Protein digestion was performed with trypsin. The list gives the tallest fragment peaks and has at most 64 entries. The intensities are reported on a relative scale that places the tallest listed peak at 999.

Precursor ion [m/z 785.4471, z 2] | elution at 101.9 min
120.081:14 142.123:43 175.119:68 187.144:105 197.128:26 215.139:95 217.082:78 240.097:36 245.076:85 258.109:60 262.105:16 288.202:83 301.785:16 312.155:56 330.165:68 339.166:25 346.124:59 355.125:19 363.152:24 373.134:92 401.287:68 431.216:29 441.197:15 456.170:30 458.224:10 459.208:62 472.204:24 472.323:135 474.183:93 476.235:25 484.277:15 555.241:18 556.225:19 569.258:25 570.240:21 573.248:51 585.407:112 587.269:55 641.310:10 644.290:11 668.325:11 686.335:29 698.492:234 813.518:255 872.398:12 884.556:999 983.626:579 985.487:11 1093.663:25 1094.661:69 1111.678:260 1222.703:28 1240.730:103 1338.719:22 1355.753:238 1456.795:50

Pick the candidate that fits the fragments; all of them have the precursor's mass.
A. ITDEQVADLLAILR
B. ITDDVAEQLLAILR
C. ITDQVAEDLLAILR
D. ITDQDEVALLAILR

A

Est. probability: 99%
Fragment matches:
175.119  y1
288.202  y2
401.287  y3
472.323  y4
585.407  y5
698.492  y6
813.518  y7
884.556  y8
983.626  y9
1111.678  y10
1240.730  y11
1355.753  y12
1456.795  y13
215.139  b2
330.165  b3
459.208  b4
587.269  b5
686.335  b6
872.398  b8
985.487  b9
1093.663  y10-18
1094.661  y10-17
1222.703  y11-18
1338.719  y12-17
197.128  b2-18
312.155  b3-18
441.197  b4-18
569.258  b5-18
570.240  b5-17
668.325  b6-18
187.144  a2
431.216  a4
217.082  internal TD
240.097  internal EQ-18
245.076  internal DE
258.109  internal EQ
346.124  internal TDE
355.125  internal DEQ-18
373.134  internal DEQ
472.204  internal DEQV
474.183  internal TDEQ